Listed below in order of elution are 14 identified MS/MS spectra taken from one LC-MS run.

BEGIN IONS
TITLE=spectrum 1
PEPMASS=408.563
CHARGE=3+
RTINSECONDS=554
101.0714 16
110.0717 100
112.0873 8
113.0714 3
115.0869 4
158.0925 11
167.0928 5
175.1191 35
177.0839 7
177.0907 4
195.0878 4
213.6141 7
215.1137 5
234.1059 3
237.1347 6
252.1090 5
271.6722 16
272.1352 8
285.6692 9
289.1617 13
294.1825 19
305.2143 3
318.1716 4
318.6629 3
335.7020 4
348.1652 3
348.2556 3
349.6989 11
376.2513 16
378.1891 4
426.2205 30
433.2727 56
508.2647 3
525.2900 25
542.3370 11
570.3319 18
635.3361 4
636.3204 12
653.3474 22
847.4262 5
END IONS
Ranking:
#1 [+304.2071]-AGHQVHNR at M+1 (confidence 99%)
PTMs: a TMTpro tag on the N-terminus | Intensity explained: 85% | Bonds covered: 7 of 7 | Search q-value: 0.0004 | Observed mass: 1222.667 Da (M+1 peak) | Order not shown by the fragments: none
What each peak is: y1 175.1191 | y2 289.1617 | y3 426.2205 | y3 2+ 213.6141 | y4 525.2900 | y5 653.3474 | y7 847.4262 | b1 376.2513 | b2 433.2727 | b3 570.3319 | b3 2+ 285.6692 | b4 2+ 349.6989 | y1-NH3 158.0925 | y2-NH3 272.1352 | y4-NH3 508.2647 | y5-NH3 636.3204 | y5-NH3 2+ 318.6629 | a1 348.2556 | a3 542.3370 | int. GH-CO 167.0928 | int. GH 195.0878 | int. VH 237.1347 | int. HN 252.1090 | imm. Q 101.0714 | imm. H 110.0717 | imm. R-NH3 112.0873 | tag ion 305.2143

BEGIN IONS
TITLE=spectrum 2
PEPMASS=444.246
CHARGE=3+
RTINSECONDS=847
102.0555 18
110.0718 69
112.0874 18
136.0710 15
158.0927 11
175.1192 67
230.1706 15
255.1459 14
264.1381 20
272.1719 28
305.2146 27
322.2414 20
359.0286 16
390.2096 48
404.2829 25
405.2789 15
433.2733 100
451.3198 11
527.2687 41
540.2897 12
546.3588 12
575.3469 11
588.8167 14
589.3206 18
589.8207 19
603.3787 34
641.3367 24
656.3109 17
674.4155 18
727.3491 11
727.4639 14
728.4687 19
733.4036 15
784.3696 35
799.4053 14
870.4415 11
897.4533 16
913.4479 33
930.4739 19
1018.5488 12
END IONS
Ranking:
#1 [+304.2071]-QLGAEHSQR at M+1 (confidence 99%)
PTMs: a TMTpro tag on the N-terminus | Intensity explained: 60% | Bonds covered: 7 of 8 | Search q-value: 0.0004 | Observed mass: 1329.716 Da (M+1 peak) | Order not shown by the fragments: S7-Q8
What each peak is: y1 175.1192 | y3 390.2096 | y4 527.2687 | y4 2+ 264.1381 | y5 656.3109 | y6 727.3491 | y7 784.3696 | y8 897.4533 | b1 433.2733 | b2 546.3588 | b3 603.3787 | b4 674.4155 | y1-NH3 158.0927 | a1 405.2789 | imm. E 102.0555 | imm. H 110.0718 | imm. R-NH3 112.0874 | tag ion 305.2146

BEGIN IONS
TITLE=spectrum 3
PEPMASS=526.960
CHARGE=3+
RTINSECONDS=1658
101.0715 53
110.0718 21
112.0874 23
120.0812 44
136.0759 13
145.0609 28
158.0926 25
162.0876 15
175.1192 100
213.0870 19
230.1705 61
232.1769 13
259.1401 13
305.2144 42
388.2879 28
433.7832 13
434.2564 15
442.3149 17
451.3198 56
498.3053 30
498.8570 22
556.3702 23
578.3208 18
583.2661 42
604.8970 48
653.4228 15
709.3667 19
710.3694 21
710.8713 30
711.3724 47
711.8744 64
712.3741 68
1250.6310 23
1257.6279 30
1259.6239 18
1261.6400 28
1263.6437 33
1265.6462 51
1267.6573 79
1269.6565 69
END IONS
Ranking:
#1 [+304.2071]-EK[+304.2071]EC[+57.0215]FTR at M+1 (confidence 98%)
PTMs: a TMTpro tag on the N-terminus, a TMTpro tag on K2 and carbamidomethylation on C4 | Intensity explained: 27% | Bonds covered: 5 of 6 | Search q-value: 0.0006 | Observed mass: 1577.858 Da (M+1 peak) | Order not shown by the fragments: F5-T6
What each peak is: y1 175.1192 | y4 583.2661 | b1 434.2564 | b2 2+ 433.7832 | b3 2+ 498.3053 | b4 2+ 578.3208 | y1-NH3 158.0926 | y2-NH3 259.1401 | imm. R-NH3 112.0874 | imm. F 120.0812 | tag ion 305.2144

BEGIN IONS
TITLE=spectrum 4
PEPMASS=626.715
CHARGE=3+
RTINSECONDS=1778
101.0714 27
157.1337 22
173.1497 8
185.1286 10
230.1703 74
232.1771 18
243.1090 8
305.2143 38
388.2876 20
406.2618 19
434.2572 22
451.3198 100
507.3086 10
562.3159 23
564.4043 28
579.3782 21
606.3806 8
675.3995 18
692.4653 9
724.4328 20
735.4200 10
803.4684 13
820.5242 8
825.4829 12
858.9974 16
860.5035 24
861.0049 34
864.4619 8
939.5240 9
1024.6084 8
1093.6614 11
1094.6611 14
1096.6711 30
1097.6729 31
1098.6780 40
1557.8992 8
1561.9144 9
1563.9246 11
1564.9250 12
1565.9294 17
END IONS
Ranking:
#1 [+304.2071]-TTVEEEK[+304.2071]K[+304.2071] at M+2 (confidence 99%)
PTMs: a TMTpro tag on the N-terminus, a TMTpro tag on K7 and a TMTpro tag on K8 | Intensity explained: 23% | Bonds covered: 6 of 7 | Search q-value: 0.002 | Observed mass: 1877.123 Da (M+2 peak) | Order not shown by the fragments: E6-K7
What each peak is: y1 451.3198 | b1 406.2618 | b2 507.3086 | b3 606.3806 | b4 735.4200 | b5 864.4619 | tag ion 305.2143

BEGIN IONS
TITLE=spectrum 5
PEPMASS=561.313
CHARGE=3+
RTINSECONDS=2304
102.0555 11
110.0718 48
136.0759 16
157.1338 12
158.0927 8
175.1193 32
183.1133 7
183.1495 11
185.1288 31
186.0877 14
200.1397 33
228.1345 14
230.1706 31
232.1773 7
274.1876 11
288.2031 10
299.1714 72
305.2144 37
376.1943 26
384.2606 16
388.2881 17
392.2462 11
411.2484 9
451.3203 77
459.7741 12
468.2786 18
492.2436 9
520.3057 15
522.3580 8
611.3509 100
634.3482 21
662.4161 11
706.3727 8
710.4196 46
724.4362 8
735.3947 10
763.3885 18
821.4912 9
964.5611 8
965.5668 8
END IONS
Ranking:
#1 [+304.2071]-SQNEPPLC[+57.0215]K[+304.2071] at M+1 (confidence 99%)
PTMs: a TMTpro tag on the N-terminus, carbamidomethylation on C8 and a TMTpro tag on K9 | Intensity explained: 39% | Bonds covered: 8 of 8 | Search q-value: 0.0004 | Observed mass: 1680.917 Da (M+1 peak) | Order not shown by the fragments: none
What each peak is: y1 451.3203 | y2 611.3509 | y3 724.4362 | y4 821.4912 | y4 2+ 411.2484 | y5 2+ 459.7741 | b1 392.2462 | b2 520.3057 | b3 634.3482 | b4 763.3885 | a4 735.3947 | imm. E 102.0555 | tag ion 305.2144

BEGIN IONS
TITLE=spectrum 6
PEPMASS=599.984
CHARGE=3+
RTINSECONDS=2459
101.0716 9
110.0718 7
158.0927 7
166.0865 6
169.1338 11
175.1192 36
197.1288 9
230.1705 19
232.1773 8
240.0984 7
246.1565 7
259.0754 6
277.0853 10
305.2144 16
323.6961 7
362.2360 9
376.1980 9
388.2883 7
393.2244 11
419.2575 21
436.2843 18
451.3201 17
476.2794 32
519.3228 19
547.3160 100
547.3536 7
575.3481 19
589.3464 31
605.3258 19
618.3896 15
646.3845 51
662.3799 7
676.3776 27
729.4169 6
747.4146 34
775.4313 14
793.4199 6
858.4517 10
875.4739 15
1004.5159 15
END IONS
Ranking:
#1 [+304.2071]-GGQVM[+15.9949]EQASPVFAR at M+1 (confidence 99%)
PTMs: a TMTpro tag on the N-terminus and oxidation on M5 | Intensity explained: 72% | Bonds covered: 12 of 13 | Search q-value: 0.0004 | Observed mass: 1796.930 Da (M+1 peak) | Order not shown by the fragments: P10-V11
What each peak is: y1 175.1192 | y2 246.1565 | y3 393.2244 | y5 589.3464 | y6 676.3776 | y7 747.4146 | y8 875.4739 | y9 1004.5159 | b1 362.2360 | b2 419.2575 | b3 547.3160 | b4 646.3845 | b5 793.4199 | y1-NH3 158.0927 | y3-NH3 376.1980 | y8-NH3 858.4517 | b5-CH4SO 729.4169 | a3 519.3228 | a4 618.3896 | int. PV-CO 169.1338 | int. PV 197.1288 | int. M[+15.9949]E-H2O 259.0754 | int. M[+15.9949]E 277.0853 | imm. Q 101.0716 | tag ion 305.2144

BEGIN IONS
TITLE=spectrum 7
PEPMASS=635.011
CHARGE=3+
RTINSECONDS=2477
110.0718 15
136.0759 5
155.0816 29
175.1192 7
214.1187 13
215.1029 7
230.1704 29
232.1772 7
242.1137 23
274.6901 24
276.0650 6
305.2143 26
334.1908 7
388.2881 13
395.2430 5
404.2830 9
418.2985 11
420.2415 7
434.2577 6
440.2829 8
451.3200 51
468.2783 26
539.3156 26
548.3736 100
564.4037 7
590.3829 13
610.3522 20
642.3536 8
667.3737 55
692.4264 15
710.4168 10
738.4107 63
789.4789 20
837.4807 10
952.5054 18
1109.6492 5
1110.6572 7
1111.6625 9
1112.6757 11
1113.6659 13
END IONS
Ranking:
#1 [+304.2071]-YAAGAVDC[+57.0215]PGSPK[+304.2071] at M+2 (confidence 99%)
PTMs: a TMTpro tag on the N-terminus, carbamidomethylation on C8 and a TMTpro tag on K13 | Intensity explained: 74% | Bonds covered: 11 of 12 | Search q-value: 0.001 | Observed mass: 1902.011 Da (M+2 peak) | Order not shown by the fragments: G10-S11
What each peak is: y1 451.3200 | y2 548.3736 | y2 2+ 274.6901 | y4 692.4264 | y5 789.4789 | y5 2+ 395.2430 | b1 468.2783 | b2 539.3156 | b3 610.3522 | b4 667.3737 | b5 738.4107 | b6 837.4807 | b7 952.5054 | a1 440.2829 | a5 710.4168 | int. PG 155.0816 | int. VD 215.1029 | int. PGS 242.1137 | int. DC[+57.0215] 276.0650 | imm. Y 136.0759 | tag ion 305.2143

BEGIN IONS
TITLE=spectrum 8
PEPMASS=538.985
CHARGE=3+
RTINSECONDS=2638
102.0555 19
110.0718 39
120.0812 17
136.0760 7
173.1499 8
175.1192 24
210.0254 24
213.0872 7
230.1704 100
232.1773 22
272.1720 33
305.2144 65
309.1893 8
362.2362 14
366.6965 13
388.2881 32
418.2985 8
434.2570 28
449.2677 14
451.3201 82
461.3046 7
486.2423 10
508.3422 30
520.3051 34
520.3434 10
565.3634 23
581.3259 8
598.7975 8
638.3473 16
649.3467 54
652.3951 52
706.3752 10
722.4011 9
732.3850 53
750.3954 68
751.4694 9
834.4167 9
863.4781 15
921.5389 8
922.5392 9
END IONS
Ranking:
#1 [+304.2071]-GSAETLVSNK[+304.2071] at M+1 (confidence 99%)
PTMs: a TMTpro tag on the N-terminus and a TMTpro tag on K10 | Intensity explained: 51% | Bonds covered: 9 of 9 | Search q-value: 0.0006 | Observed mass: 1613.933 Da (M+1 peak) | Order not shown by the fragments: none
What each peak is: y1 451.3201 | y2 565.3634 | y3 652.3951 | y4 751.4694 | b1 362.2362 | b2 449.2677 | b3 520.3051 | b4 649.3467 | b5 750.3954 | b6 863.4781 | b5-H2O 732.3850 | a5 722.4011 | imm. E 102.0555 | tag ion 305.2144

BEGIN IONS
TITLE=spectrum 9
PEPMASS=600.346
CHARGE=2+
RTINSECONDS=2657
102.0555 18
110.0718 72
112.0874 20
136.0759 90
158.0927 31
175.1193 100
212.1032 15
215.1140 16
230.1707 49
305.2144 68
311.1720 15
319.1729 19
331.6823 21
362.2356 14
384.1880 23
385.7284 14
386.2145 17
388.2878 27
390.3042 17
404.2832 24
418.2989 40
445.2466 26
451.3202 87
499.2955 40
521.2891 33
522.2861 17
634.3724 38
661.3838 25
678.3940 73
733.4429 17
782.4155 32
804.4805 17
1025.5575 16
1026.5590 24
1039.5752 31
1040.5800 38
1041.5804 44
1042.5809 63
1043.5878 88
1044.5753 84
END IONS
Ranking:
#1 [+304.2071]-TDLVAYGR at M+1 (confidence 99%)
PTMs: a TMTpro tag on the N-terminus | Intensity explained: 33% | Bonds covered: 5 of 7 | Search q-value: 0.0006 | Observed mass: 1198.677 Da (M+1 peak) | Order not shown by the fragments: T1-D2, Y6-G7
What each peak is: y1 175.1193 | y6 678.3940 | b2 521.2891 | b3 634.3724 | b4 733.4429 | b5 804.4805 | y1-NH3 158.0927 | y2-NH3 215.1140 | imm. R-NH3 112.0874 | imm. Y 136.0759 | tag ion 305.2144

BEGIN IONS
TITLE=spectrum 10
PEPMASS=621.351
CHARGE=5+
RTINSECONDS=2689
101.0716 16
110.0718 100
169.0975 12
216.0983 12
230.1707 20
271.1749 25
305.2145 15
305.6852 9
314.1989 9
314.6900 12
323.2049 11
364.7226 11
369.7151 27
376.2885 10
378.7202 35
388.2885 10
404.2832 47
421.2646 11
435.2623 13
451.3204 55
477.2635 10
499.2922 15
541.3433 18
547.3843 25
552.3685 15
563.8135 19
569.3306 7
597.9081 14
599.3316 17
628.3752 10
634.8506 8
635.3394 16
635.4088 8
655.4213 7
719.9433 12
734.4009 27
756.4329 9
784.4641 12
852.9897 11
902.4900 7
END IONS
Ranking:
#1 [+304.2071]-VHSQIQEAAQHEEDTPLK[+304.2071]K[+304.2071] at M+2 (confidence 98%)
PTMs: a TMTpro tag on the N-terminus, a TMTpro tag on K18 and a TMTpro tag on K19 | Intensity explained: 76% | Bonds covered: 16 of 18 | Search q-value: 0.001 | Observed mass: 3101.719 Da (M+2 peak) | Order not shown by the fragments: P16-K18
What each peak is: y1 451.3204 | y4 2+ 547.3843 | y5 2+ 597.9081 | y6 2+ 655.4213 | y7 2+ 719.9433 | y8 2+ 784.4641 | y9 2+ 852.9897 | b1 404.2832 | b2 541.3433 | b2 2+ 271.1749 | b3 628.3752 | b3 2+ 314.6900 | b4 756.4329 | b4 2+ 378.7202 | b5 2+ 435.2623 | b6 2+ 499.2922 | b7 2+ 563.8135 | b8 2+ 599.3316 | b9 2+ 634.8506 | b3-H2O 2+ 305.6852 | b4-H2O 2+ 369.7151 | a1 376.2885 | int. SQ 216.0983 | imm. Q 101.0716 | imm. H 110.0718 | tag ion 305.2145

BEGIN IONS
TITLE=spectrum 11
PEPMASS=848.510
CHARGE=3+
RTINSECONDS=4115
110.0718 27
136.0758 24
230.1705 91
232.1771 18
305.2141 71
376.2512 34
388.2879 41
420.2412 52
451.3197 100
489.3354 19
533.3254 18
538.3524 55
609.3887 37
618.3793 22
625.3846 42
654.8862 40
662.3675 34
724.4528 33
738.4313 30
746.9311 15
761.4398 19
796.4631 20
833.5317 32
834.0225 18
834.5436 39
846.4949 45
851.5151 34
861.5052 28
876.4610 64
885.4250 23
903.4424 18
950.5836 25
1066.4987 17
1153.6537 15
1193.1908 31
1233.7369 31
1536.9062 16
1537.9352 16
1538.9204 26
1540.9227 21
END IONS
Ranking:
#1 [+304.2071]-DIEVDK[+304.2071]PSVVLEASK[+304.2071] at M+2 (confidence 99%)
PTMs: a TMTpro tag on the N-terminus, a TMTpro tag on K6 and a TMTpro tag on K15 | Intensity explained: 48% | Bonds covered: 13 of 14 | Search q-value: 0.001 | Observed mass: 2542.508 Da (M+2 peak) | Order not shown by the fragments: P7-S8
What each peak is: y1 451.3197 | y2 538.3524 | y3 609.3887 | y4 738.4313 | y5 851.5151 | y6 950.5836 | y9 1233.7369 | b1 420.2412 | b2 533.3254 | b3 662.3675 | b4 761.4398 | b5 876.4610 | b6 2+ 654.8862 | b8 2+ 746.9311 | b9 2+ 796.4631 | tag ion 305.2141

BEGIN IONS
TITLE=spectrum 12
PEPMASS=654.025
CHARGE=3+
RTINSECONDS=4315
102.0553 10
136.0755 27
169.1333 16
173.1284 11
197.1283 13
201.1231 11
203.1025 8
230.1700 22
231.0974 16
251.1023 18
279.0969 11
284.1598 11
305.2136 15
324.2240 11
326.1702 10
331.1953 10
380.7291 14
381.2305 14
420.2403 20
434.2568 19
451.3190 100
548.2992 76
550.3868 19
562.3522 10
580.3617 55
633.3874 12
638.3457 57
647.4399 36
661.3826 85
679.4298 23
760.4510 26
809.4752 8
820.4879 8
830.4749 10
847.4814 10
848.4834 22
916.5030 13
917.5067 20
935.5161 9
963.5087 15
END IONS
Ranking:
#1 [+304.2071]-EFGPIDYDAPVK[+304.2071] at M+1 (confidence 90%)
PTMs: a TMTpro tag on the N-terminus and a TMTpro tag on K12 | Intensity explained: 47% | Bonds covered: 7 of 11 | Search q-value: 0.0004 | Observed mass: 1959.053 Da (M+1 peak) | Order not shown by the fragments: F2-G3, P4-I5, Y7-A9
What each peak is: y1 451.3190 | y2 550.3868 | y3 647.4399 | y3 2+ 324.2240 | b1 434.2568 | b3 638.3457 | b5 848.4834 | b6 963.5087 | b5-H2O 830.4749 | a5 820.4879 | a6 935.5161 | int. PV-CO 169.1333 | int. PV 197.1283 | int. DY-CO 251.1023 | int. DY 279.0969 | int. PID 326.1702 | imm. E 102.0553 | imm. Y 136.0755 | tag ion 305.2136

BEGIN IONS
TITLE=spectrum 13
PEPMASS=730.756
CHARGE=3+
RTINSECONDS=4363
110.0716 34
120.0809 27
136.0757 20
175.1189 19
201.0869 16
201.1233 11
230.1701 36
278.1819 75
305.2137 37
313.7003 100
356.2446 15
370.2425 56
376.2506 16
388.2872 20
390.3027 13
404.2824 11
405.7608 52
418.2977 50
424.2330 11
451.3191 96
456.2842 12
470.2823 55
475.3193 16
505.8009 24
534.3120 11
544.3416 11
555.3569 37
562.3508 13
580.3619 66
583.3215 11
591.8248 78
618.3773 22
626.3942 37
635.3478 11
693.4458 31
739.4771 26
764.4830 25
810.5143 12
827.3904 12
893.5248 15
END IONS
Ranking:
#1 [+304.2071]-IHALAEAGDIEALEK[+304.2071] at M+2 (confidence 99%)
PTMs: a TMTpro tag on the N-terminus and a TMTpro tag on K15 | Intensity explained: 77% | Bonds covered: 14 of 14 | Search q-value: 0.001 | Observed mass: 2189.246 Da (M+2 peak) | Order not shown by the fragments: none
What each peak is: y1 451.3191 | y2 580.3619 | y3 693.4458 | y4 764.4830 | y5 893.5248 | b1 418.2977 | b2 555.3569 | b2 2+ 278.1819 | b3 626.3942 | b3 2+ 313.7003 | b4 739.4771 | b4 2+ 370.2425 | b5 810.5143 | b5 2+ 405.7608 | b6 2+ 470.2823 | b7 2+ 505.8009 | b8 2+ 534.3120 | b9 2+ 591.8248 | y2-H2O 562.3508 | a1 390.3027 | int. AE 201.0869 | imm. H 110.0716 | tag ion 305.2137

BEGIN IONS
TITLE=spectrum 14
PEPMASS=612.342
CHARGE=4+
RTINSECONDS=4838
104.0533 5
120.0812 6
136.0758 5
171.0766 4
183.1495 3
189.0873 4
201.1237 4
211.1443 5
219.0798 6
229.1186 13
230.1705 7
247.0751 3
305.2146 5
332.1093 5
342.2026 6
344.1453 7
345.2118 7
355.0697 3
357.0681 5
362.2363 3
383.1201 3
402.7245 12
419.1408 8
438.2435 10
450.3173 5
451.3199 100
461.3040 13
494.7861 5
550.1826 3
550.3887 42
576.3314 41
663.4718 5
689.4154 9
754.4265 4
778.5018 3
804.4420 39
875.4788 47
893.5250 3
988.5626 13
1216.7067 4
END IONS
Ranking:
#1 [+304.2071]-GVDLDALLDM[+15.9949]STDDLVK[+304.2071] at M+2 (confidence 90%)
PTMs: a TMTpro tag on the N-terminus, oxidation on M10 and a TMTpro tag on K17 | Intensity explained: 80% | Bonds covered: 12 of 16 | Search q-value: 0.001 | Observed mass: 2445.339 Da (M+2 peak) | Order not shown by the fragments: L8-T12
What each peak is: y1 451.3199 | y2 550.3887 | y3 663.4718 | y4 778.5018 | y5 893.5250 | b1 362.2363 | b2 461.3040 | b3 576.3314 | b4 689.4154 | b5 804.4420 | b6 875.4788 | b7 988.5626 | int. ST-H2O 171.0766 | int. ST 189.0873 | int. DL-CO 201.1237 | int. DL 229.1186 | int. TDD 332.1093 | int. LLD 342.2026 | int. DLD 344.1453 | int. STDD 419.1408 | imm. M 104.0533 | tag ion 305.2146

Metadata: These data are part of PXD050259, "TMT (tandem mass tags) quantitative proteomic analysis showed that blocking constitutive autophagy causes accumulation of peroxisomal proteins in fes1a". The sample was obtained from Arabidopsis thaliana. Sample details: material: seedlings; medium: MS solid medium. Digestion protease: trypsin. Instrument: Q Exactive HF; fragmentation: HCD.